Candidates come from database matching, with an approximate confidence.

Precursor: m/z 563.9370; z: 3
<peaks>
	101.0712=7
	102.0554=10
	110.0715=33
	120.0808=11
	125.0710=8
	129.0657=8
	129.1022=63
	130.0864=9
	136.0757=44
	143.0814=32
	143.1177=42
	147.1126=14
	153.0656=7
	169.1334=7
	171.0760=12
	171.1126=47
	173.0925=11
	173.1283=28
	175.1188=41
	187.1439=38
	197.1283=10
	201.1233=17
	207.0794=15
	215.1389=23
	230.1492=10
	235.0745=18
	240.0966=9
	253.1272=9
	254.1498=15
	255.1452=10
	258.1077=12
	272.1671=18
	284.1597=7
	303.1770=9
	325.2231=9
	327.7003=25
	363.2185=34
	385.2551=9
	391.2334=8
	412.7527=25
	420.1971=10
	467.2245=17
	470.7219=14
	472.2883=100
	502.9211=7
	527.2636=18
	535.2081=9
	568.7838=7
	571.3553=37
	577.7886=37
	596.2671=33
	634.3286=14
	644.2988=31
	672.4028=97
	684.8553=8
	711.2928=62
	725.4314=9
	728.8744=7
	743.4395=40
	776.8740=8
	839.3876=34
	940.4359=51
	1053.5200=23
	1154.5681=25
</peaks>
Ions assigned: {"175.1188": "y1+ +R", "467.2245": "y3+ +YE", "596.2671": "y4+ +E", "711.2928": "y5+ +D", "839.3876": "y6+ +K", "420.1971": "y6++", "940.4359": "y7+ +T", "470.7219": "y7++", "1053.5200": "y8+ +L", "527.2636": "y8++", "1154.5681": "y9+ +T", "577.7886": "y9++", "634.3286": "y10++ +L", "684.8553": "y11++ +T", "235.0745": "b2+ +M(ox)S", "568.7838": "y9-H2O++", "171.0760": "b2-CH4SO+", "258.1077": "b3-CH4SO+", "207.0794": "a2+", "102.0554": "imm(E)", "136.0757": "imm(Y)"}
Ranked matches:
1. M(ox)SSTLTLTKDEYER [99%]
Mods: oxidation on M1
Formula: C70H116N18O28S
Matched intensity: 34%
Cleavages seen: 11 of 13
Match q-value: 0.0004
Measured neutral mass: 1688.789 Da
Termini: one end was not made by the enzyme
Stretches of unproven order: M1-S2, Y12-E13

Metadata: In terms of species, the sample is from Drosophila melanogaster. Cleaved with trypsin. These are HCD spectra acquired on Q Exactive.